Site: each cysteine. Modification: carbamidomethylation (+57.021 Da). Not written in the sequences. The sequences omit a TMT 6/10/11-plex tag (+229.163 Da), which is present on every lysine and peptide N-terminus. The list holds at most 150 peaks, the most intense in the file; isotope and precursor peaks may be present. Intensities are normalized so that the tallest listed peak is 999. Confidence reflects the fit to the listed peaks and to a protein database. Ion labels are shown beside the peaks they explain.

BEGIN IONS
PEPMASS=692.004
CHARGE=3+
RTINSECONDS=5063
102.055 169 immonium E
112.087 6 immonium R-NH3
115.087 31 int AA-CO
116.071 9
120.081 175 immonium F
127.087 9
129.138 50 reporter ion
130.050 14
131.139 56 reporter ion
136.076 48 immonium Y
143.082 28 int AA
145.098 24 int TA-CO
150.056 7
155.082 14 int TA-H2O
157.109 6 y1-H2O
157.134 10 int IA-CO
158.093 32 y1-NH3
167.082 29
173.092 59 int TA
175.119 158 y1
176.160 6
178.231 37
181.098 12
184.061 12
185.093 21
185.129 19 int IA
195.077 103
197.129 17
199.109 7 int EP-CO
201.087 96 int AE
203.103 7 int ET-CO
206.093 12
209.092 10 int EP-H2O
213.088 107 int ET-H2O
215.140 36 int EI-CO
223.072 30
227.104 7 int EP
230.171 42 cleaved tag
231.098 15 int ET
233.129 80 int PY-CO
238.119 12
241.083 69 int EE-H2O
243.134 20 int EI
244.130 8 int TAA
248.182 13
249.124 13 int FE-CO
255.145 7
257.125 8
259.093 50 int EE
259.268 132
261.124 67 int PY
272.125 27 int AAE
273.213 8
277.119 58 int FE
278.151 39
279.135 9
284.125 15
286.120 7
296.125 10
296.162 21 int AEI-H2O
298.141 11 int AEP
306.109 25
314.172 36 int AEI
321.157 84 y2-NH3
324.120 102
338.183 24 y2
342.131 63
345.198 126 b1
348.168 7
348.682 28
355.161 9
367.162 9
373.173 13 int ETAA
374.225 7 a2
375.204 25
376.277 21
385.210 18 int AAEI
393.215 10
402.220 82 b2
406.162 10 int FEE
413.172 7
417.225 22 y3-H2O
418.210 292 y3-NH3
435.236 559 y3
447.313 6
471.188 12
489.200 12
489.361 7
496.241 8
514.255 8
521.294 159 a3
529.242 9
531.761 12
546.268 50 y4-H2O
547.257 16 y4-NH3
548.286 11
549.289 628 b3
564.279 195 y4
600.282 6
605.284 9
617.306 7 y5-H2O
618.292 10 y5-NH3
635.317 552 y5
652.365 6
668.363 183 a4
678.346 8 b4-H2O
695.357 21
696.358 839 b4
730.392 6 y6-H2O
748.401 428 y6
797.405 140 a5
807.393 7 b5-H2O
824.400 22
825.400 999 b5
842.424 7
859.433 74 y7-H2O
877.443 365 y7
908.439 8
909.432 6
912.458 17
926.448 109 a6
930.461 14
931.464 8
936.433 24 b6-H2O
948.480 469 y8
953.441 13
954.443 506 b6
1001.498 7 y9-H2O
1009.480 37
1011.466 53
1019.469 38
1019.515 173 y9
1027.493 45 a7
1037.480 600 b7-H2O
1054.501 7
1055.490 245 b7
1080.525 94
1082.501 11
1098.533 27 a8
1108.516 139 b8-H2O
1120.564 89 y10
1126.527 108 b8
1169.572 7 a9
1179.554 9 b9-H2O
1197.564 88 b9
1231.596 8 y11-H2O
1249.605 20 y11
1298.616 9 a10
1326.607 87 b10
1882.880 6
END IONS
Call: DGFFEETAAEIAEPYR
Est. probability: 0.99
Modified residues: only the fixed ones
Theoretical neutral mass: 2072.9894 Da
Matched intensity: 88%
Taxon: Bacillus subtilis
Peptide ends: one end was not made by the enzyme

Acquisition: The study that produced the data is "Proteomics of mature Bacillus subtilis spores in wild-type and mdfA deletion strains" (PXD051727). Sample origin: Bacillus subtilis PY79. Conditions of this sample: strain: PY79; material: mature spores; extract: high pH reversed-phase peptide fraction; fraction: 1. Protease for the digest: trypsin. Data acquired on Orbitrap Fusion.